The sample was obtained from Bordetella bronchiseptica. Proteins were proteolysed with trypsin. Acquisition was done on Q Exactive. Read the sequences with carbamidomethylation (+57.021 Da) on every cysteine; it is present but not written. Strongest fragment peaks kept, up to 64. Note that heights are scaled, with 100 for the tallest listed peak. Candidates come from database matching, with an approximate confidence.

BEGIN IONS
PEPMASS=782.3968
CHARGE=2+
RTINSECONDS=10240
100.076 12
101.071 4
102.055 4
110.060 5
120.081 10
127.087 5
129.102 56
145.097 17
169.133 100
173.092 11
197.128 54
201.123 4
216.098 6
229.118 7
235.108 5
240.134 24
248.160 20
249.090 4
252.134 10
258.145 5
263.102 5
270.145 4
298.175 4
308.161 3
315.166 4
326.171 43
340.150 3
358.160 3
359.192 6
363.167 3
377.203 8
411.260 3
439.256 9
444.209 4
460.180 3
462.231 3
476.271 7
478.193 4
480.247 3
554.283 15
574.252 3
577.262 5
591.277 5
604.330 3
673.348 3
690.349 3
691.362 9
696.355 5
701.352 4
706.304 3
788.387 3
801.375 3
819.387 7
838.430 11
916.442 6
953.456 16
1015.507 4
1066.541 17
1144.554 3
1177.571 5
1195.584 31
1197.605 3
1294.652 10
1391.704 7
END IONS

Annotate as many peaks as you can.
248.160 -> y2; 377.203 -> y3; 476.271 -> y4; 604.330 -> y5; 691.362 -> y6; 838.430 -> y7; 953.456 -> y8; 1066.541 -> y9; 1195.584 -> y10; 1294.652 -> y11; 1391.704 -> y12; 696.355 -> y12(2+); 173.092 -> b2; 270.145 -> b3; 102.055 -> y1-H2O; 359.192 -> y3-H2O; 673.348 -> y6-H2O; 1177.571 -> y10-H2O; 252.134 -> b3-H2O; 480.247 -> b5-H2O; 145.097 -> a2; 298.175 -> internal TPV; 308.161 -> internal PVE-H2O; 315.166 -> internal SQV; 326.171 -> internal PVE; 340.150 -> internal ELD-H2O; 358.160 -> internal ELD; 363.167 -> internal FSQ; 439.256 -> internal PVEL; 444.209 -> internal SQVE; 462.231 -> internal FSQV; 478.193 -> internal DFSQ; 554.283 -> internal PVELD; 701.352 -> internal PVELDF; 101.071 -> imm(Q); 120.081 -> imm(F)

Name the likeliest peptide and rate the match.
ATPVELDFSQVEKT
Reliability: 0.99